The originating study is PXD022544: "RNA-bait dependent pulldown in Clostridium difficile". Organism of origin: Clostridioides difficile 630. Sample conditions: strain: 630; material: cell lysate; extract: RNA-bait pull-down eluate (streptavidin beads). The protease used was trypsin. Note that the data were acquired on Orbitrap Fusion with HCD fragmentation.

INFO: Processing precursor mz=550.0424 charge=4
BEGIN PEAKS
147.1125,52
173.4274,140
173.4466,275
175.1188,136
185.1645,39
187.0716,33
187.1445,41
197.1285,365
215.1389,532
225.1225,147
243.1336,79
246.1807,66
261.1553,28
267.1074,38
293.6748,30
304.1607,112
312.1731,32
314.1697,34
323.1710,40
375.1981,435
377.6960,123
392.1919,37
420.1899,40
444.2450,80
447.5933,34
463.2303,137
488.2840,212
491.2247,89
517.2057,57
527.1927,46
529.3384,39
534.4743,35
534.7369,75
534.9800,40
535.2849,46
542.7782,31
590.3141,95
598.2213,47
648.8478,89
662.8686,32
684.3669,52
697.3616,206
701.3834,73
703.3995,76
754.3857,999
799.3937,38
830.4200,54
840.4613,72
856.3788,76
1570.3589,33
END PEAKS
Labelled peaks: 147.1125 y1+; 246.1807 y2+; 314.1697 b6-NH3++; 444.2450 b4+; 535.2849 y10++; 590.3141 y6+; 648.8478 y13++; 684.3669 y14++; 701.3834 b7+; 703.3995 y7+; 830.4200 b8+; 840.4613 y8+
Best match: KTDVISGEAGGITQHIGASEVK (confidence 0.90)
Mods: none
Chemical formula: C93H157N27O34
Precursor error: +0.8 ppm
Matched intensity: 14%
Cleavages seen: 10 of 21
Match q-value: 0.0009
From protein: Translation initiation factor IF-2 (infB, Q18BH4)
Residues: 170-191
Taxon: Clostridioides difficile
Neutral mass: 2196.140 Da
Residues the ladder does not order: K1-V4, I5-G7, G10-I12, T13-Q14, G17-E20